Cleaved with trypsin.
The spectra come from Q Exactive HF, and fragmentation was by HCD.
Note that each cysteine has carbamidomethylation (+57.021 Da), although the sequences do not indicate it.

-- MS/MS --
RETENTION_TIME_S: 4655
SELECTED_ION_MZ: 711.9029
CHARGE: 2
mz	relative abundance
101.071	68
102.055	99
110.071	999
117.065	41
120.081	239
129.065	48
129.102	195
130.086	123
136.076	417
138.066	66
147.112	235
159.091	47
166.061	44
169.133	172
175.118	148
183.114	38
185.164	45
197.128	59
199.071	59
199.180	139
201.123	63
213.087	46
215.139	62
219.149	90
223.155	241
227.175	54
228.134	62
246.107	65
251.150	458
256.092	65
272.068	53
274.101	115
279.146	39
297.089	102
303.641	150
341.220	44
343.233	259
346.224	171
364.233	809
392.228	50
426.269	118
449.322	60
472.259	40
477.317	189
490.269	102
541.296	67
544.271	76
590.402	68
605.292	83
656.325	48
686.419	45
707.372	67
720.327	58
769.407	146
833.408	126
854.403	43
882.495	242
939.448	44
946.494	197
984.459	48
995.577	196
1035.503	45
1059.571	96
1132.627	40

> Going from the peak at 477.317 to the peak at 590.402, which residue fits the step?
The step is 113.085; leucine or isoleucine (L/I) has residue mass 113.084 and matches it.

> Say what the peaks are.
m/z 147.112: y1+
m/z 343.233: y3+
m/z 490.269: y4+
m/z 605.292: y5+
m/z 720.327: y6+
m/z 833.408: y7+
m/z 946.494: y8+
m/z 1059.571: y9+
m/z 227.175: b2+
m/z 364.233: b3+
m/z 477.317: b4+
m/z 590.402: b5+
m/z 129.102: y1-H2O+
m/z 130.086: y1-NH3+
m/z 426.269: y4-CH4SO+
m/z 472.259: y4-H2O+
m/z 541.296: y5-CH4SO+
m/z 656.325: y6-CH4SO+
m/z 769.407: y7-CH4SO+
m/z 882.495: y8-CH4SO+
m/z 995.577: y9-CH4SO+
m/z 1132.627: y10-CH4SO+
m/z 346.224: b3-H2O+
m/z 199.180: a2+
m/z 449.322: a4+
m/z 169.133: int PV-CO
m/z 197.128: int PV
m/z 223.155: int LH-CO
m/z 251.150: int LH
m/z 110.071: imm(H)

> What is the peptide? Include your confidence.
1. LLHLLLDDM(ox)PVK (99%)

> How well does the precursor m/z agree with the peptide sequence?
Error in ppm: -2.8 (calculated m/z 711.9049).

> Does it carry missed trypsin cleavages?
No site was missed.